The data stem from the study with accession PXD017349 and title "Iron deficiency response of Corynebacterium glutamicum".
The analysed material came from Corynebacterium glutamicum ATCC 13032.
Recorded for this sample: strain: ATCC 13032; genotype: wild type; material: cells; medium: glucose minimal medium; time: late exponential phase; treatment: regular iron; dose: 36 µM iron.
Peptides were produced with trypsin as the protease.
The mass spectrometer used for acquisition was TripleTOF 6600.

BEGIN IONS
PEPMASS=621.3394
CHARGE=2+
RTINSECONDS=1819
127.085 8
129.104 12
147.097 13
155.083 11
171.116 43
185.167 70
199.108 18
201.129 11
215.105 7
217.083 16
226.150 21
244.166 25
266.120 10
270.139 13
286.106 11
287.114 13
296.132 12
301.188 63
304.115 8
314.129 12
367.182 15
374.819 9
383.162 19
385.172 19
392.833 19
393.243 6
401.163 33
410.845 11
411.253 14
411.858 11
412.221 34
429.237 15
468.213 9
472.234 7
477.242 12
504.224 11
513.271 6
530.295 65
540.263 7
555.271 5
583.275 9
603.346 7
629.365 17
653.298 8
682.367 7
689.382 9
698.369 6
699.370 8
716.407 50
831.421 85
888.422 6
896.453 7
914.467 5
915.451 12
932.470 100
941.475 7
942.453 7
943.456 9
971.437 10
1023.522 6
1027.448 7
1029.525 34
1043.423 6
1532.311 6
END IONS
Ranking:
#1 VLPTDSVTQGPK (prob. 0.99)
Elemental formula: C54H92N14O19 | Theoretical neutral mass: 1240.6663 Da | Error: -1.7 ppm | Intensity explained: 52% | Bonds covered: 7 of 11 | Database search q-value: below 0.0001 | Organism: Corynebacterium glutamicum | Residues the ladder does not order: V1-L2, D5-S6, T8-Q9, P11-K12
Fragment ions:
129.104 y1-H2O+
155.083 internal GP
185.167 a2+
199.108 internal PT
217.083 internal TD
244.166 y2+
286.106 internal TDS-H2O
301.188 y3+
304.115 internal TDS
412.221 y4-NH3+
513.271 y5-NH3+
530.295 y5+
629.365 y6+
699.370 y7-NH3+
831.421 y8+
914.467 y9-H2O+
915.451 y9-NH3+
932.470 y9+
1029.525 y10+